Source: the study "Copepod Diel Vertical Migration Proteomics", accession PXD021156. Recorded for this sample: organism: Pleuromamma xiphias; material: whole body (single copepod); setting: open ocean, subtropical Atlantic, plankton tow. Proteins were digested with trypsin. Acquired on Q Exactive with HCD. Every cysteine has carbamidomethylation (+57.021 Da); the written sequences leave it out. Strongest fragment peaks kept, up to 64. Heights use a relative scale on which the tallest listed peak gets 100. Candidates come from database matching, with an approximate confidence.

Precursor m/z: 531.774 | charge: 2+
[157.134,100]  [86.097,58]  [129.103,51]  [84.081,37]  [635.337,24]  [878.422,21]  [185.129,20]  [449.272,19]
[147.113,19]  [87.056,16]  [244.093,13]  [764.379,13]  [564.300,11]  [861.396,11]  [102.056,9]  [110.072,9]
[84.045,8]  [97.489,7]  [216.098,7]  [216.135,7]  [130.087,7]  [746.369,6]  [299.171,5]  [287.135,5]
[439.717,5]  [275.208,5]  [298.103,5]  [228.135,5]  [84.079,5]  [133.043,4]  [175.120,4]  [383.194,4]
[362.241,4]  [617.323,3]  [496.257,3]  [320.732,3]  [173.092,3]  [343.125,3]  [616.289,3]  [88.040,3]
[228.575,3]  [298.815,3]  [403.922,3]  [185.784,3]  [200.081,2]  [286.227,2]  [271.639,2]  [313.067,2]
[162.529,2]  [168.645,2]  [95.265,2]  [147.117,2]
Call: ALNEADSSKK (high)
Modified residues: none | Chemical formula: C43H75N13O18 | Share of listed intensity explained: 85% | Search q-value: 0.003 | Order not shown by the fragments: none
Peaks accounted for:
ion	m/z
y1+	147.113
y2+	275.208
y3+	362.241
y4+	449.272
y5+	564.300
y6+	635.337
y7+	764.379
y8+	878.422
y8++	439.717
y9++	496.257
b2+	185.129
b3+	299.171
y1-H2O+	129.103
y1-NH3+	130.087
y6-H2O+	617.323
y7-H2O+	746.369
y8-NH3+	861.396
a2+	157.134
int(NE-CO)	216.098
int(SK)	216.135
int(LN)	228.135
int(NE)	244.093
imm. E-H2O	84.045
imm. K-NH3	84.081
imm. L/I	86.097
imm. N	87.056
imm. D	88.040
imm. E	102.056